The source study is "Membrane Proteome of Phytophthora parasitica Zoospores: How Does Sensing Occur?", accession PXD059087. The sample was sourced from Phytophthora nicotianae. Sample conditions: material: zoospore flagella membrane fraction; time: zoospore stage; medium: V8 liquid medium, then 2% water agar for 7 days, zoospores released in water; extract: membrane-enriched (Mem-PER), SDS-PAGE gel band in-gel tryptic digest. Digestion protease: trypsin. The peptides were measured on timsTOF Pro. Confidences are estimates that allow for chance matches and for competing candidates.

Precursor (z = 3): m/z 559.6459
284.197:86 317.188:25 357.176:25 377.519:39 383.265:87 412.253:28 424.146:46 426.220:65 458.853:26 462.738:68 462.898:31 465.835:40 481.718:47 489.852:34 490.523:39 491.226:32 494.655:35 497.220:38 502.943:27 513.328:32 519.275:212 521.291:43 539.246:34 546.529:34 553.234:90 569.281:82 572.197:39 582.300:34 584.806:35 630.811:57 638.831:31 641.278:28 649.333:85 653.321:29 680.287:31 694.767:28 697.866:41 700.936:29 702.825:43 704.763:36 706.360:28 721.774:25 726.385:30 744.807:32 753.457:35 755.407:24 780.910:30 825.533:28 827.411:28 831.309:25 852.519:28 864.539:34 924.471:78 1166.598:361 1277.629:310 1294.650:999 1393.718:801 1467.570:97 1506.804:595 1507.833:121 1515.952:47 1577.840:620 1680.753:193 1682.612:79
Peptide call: VALVQELVQQHAGER
Certainty: very strong, 99%
Competing matches: -
Modifications: none
Chemical formula: C72H121N23O23
Theoretical neutral mass: 1675.9006 Da
Mass error: +9.1 ppm
Cleavages seen: 9 of 14
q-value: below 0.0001
Protein match: 13 kDa ribonucleoprotein-associated protein (AM587_10015223, W2H673)
Position in protein: 23-37
Measured neutral mass: 1675.916 Da
Order not fixed by the main ion series: H11-R15
Ions assigned: y5 (569.281) | y8 +VQQ (924.471) | y8^2 (462.738) | y9^2 +L (519.275) | y10 +E (1166.598) | y11 +Q (1294.650) | y12 +V (1393.718) | y13 +L (1506.804) | y13^3 (502.943) | y14 +A (1577.840) | b3 +VAL (284.197) | b4 +V (383.265) | b7 +QEL (753.457) | b8 +V (852.519) | y11-17 (1277.629) | y14-17^2 (780.910) | internal VQE (357.176) | internal ALVQ (412.253)